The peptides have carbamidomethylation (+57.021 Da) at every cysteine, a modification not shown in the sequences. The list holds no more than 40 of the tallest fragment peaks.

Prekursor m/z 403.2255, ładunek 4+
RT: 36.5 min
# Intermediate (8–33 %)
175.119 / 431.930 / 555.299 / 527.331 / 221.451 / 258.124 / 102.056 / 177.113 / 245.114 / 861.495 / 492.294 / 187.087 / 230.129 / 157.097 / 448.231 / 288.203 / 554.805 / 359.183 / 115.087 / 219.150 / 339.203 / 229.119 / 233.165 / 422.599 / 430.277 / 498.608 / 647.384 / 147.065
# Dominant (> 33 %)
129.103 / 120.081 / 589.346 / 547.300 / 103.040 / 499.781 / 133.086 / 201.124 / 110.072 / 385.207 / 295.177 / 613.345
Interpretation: VEGVVQHGSKPGLFR, probability 0.99
Elemental formula: C72H116N22O20
Precursor error: -0.5 ppm
Bonds covered: 7 of 14
Protein's organism: Homo sapiens
Neutral mass: 1608.873 Da
Annotated peaks: 175.119 y(1) | 492.294 y(4) | 589.346 y(5) | 295.177 y(5)++ | 861.495 y(8) | 499.781 y(9)++ | 613.345 y(11)++ | 229.119 b(2) | 385.207 b(4) | 554.805 y(10)-H2O++ | 555.299 y(10)-NH3++ | 201.124 a(2) | 129.103 internal GV-CO | 157.097 internal GV | 102.056 imm E | 110.072 imm H | 120.081 imm F

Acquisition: The origin of the sample is Homo sapiens. Sample conditions: material: kidney tissue; method: LC-MS/MS, Q Exactive HF. Peptides were generated by digestion with trypsin. Acquired with HCD fragmentation.